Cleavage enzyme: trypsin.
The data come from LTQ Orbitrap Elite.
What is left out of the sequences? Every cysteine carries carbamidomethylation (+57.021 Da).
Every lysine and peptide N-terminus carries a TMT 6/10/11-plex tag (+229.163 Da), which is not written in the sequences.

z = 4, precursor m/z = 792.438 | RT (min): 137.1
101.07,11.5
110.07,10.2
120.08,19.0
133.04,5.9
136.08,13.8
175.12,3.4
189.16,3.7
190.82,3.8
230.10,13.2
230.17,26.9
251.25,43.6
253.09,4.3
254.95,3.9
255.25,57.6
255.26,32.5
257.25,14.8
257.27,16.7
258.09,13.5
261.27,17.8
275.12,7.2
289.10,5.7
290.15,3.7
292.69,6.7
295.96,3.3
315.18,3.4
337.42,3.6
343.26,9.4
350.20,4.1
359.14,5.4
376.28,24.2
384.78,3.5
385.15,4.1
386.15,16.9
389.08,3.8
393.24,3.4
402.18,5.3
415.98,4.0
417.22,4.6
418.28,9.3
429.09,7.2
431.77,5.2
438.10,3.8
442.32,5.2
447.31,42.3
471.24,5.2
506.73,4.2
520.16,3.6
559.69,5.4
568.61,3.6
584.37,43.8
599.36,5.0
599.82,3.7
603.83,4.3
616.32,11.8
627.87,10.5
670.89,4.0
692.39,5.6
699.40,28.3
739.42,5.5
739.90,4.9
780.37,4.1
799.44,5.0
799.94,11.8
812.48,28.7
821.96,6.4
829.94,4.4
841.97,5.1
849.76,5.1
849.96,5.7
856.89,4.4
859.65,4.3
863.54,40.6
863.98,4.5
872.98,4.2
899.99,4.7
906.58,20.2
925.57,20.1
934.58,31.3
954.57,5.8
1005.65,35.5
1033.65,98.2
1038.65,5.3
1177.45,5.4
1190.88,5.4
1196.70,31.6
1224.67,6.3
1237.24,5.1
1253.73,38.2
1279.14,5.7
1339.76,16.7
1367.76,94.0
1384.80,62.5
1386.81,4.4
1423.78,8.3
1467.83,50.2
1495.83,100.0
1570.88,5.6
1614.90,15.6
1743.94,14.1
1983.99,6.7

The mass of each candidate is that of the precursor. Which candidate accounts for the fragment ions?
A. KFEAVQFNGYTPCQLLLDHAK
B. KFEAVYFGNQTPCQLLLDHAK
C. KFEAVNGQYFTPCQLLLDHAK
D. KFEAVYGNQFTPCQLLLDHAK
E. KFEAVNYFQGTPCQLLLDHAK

D
The matched b and y ions number 16 for A, 16 for B, 16 for C, 19 for D and 15 for E.

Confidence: 0.99
Identified fragments: 1495.83 = b9; 1033.65 = b5; 1367.76 = b8; 1467.83 = a9; 584.37 = y3; 447.31 = y2; 863.54 = b3; 1253.73 = b7; 1005.65 = a5; 1196.70 = b6; 934.58 = b4; 812.48 = y5; 699.40 = y4; 230.17 = cleaved tag; 376.28 = y1; 906.58 = a4; 925.57 = y6; 120.08 = immonium F; 386.15 = int(PCQ); 1743.94 = b11; 136.08 = immonium Y; 258.09 = int(PC); 230.10 = int(PC-CO); 101.07 = immonium Q; 110.07 = immonium H; 1423.78 = y10; 292.69 = y3 2+; 1983.99 = b13-NH3; 821.96 = b10 2+; 133.04 = immonium C(cam); 289.10 = int(CQ); 739.42 = b9-H2O 2+; 359.14 = int(TPC); 402.18 = int(CQL); 1038.65 = y7; 739.90 = b9-NH3 2+; 253.09 = int(DH); 350.20 = y4 2+